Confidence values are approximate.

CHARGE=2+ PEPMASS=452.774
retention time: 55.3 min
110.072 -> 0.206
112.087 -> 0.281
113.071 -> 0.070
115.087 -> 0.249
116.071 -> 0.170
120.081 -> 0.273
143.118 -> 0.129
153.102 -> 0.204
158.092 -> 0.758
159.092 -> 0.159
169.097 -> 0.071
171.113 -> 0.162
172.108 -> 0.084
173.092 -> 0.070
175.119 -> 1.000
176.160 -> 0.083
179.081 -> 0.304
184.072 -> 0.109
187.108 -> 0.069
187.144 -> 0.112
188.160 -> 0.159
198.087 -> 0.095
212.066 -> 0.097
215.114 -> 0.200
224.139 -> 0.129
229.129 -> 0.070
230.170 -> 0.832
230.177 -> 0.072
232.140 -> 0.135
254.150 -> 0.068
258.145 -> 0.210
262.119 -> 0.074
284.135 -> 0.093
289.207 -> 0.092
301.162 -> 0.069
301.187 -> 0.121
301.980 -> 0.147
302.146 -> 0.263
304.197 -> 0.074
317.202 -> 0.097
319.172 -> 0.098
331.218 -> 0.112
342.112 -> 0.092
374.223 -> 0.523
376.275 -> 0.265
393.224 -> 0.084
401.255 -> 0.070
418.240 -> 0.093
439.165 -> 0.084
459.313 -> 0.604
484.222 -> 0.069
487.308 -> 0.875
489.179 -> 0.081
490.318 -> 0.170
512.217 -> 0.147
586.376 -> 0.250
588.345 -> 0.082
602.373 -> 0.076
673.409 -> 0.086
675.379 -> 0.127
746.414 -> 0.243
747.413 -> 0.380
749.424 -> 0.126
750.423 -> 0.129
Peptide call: [+229.1629]-SGLVSGR
Confidence: almost certain
PTMs: a TMT 6/10/11-plex tag on the N-terminus; Chemical formula: C35[13C]4H70N11[15N]O12; Theoretical neutral mass: 903.5341 Da; Intensity explained: 54%; Source protein: Anillin (scra, Q9V4P1); Species: Drosophila melanogaster; Precursor neutral mass: 903.533 Da; Stretches of unproven order: none
Marked peaks:
110.072 -> 0.206 ?
112.087 -> 0.281 R-NH3 immonium
113.071 -> 0.070 ?
115.087 -> 0.249 ?
116.071 -> 0.170 ?
120.081 -> 0.273 ?
143.118 -> 0.129 internal GL-CO
153.102 -> 0.204 ?
158.092 -> 0.758 y1-NH3
159.092 -> 0.159 ?
169.097 -> 0.071 internal VS-H2O
171.113 -> 0.162 internal GL
172.108 -> 0.084 ?
173.092 -> 0.070 ?
175.119 -> 1.000 y1
176.160 -> 0.083 ?
179.081 -> 0.304 ?
184.072 -> 0.109 ?
187.108 -> 0.069 internal VS
187.144 -> 0.112 ?
188.160 -> 0.159 ?
198.087 -> 0.095 ?
212.066 -> 0.097 ?
215.114 -> 0.200 y2-NH3
224.139 -> 0.129 ?
229.129 -> 0.070 ?
230.170 -> 0.832 tag ion
230.177 -> 0.072 ?
232.140 -> 0.135 y2
254.150 -> 0.068 ?
258.145 -> 0.210 ?
262.119 -> 0.074 ?
284.135 -> 0.093 ?
289.207 -> 0.092 a1
301.162 -> 0.069 y3-H2O
301.187 -> 0.121 ?
301.980 -> 0.147 ?
302.146 -> 0.263 y3-NH3
304.197 -> 0.074 ?
317.202 -> 0.097 b1
319.172 -> 0.098 y3
331.218 -> 0.112 ?
342.112 -> 0.092 ?
374.223 -> 0.523 b2
376.275 -> 0.265 ?
393.224 -> 0.084 ?
401.255 -> 0.070 ?
418.240 -> 0.093 y4
439.165 -> 0.084 ?
459.313 -> 0.604 a3
484.222 -> 0.069 ?
487.308 -> 0.875 b3
489.179 -> 0.081 ?
490.318 -> 0.170 ?
512.217 -> 0.147 ?
586.376 -> 0.250 b4
588.345 -> 0.082 y6
602.373 -> 0.076 ?
673.409 -> 0.086 b5
675.379 -> 0.127 ?
746.414 -> 0.243 ?
747.413 -> 0.380 ?
749.424 -> 0.126 ?
750.423 -> 0.129 ?

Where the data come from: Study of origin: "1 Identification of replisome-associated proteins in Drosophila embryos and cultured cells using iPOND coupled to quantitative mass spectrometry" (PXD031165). The origin of the sample is Drosophila melanogaster. Conditions of this sample: material: whole embryos; time: 3-5 h after egg laying (post-MZT); extract: iPOND streptavidin pull-down of EdU-labelled nascent chromatin; multiplexed conditions: EdU pulse and thymidine chase replicates. The digest was prepared with trypsin. Which fragmentation method? HCD.